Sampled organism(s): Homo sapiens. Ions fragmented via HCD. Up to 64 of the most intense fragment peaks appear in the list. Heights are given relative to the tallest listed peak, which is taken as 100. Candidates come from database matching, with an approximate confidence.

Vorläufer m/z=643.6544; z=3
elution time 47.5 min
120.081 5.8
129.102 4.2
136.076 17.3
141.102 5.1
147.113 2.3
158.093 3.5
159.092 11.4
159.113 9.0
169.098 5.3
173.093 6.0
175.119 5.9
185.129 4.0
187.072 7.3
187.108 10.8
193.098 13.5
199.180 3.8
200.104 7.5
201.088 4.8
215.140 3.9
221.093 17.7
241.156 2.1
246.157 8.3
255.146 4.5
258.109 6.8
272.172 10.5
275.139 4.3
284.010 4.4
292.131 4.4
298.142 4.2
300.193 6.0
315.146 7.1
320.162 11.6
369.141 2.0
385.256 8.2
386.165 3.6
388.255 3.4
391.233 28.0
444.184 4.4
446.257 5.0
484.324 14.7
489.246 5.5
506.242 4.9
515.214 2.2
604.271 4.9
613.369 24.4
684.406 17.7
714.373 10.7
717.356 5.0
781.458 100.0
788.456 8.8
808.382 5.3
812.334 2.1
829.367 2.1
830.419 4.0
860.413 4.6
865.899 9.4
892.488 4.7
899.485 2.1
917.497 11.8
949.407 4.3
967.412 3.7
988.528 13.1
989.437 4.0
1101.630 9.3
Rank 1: GYVWQEGEAQPAEVLPR
Conf.: very strong, 99%
Molecular formula: C87H129N23O27 | Monoisotopic mass: 1927.9428 Da | Matched intensity: 66% | Taxon: Homo sapiens | Observed mass: 1927.941 Da
Fragment ions: y7 (781.458) | y7^2 (391.233) | y5 (613.369) | y6 (684.406) | b2 (221.093) | imm Y (136.076) | y4 (484.324) | a2 (193.098) | b3 (320.162) | imm W (159.092) | y2 (272.172) | y3 (385.256) | int. AQ (200.104) | int. EG (187.072) | int. WQ (315.146) | int. QE (258.109) | int. EA-CO (173.093) | y1 (175.119) | int. PA (169.098) | int. PA-CO (141.102) | y8-H2O^2 (446.257) | b4 (506.242) | int. EA (201.088) | y8-NH3 (892.488) | y2-NH3 (255.146) | b8 (949.407) | int. PAE (298.142) | int. GEAQ (386.165) | y1-NH3 (158.093)